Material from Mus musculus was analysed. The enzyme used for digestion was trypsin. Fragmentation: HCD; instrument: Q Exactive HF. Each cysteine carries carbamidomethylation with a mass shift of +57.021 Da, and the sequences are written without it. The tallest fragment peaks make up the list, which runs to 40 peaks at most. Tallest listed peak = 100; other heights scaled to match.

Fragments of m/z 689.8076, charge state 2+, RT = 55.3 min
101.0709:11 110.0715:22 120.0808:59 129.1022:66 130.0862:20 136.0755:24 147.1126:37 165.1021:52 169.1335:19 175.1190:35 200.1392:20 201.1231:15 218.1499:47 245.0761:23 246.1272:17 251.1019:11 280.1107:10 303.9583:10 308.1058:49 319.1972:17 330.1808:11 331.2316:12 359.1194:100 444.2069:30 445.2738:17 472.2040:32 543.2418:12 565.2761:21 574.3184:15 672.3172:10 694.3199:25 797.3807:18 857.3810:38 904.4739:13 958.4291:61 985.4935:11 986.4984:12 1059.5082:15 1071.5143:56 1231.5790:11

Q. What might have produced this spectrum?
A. FCLTYEASMTR 99%

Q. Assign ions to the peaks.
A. 120.0808: immonium F; 136.0755: immonium Y; 175.1190: y1; 280.1107: a2; 308.1058: b2; 565.2761: y5; 694.3199: y6; 857.3810: y7; 958.4291: y8; 1071.5143: y9

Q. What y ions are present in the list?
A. y1, y5, y6, y7, y8 and y9.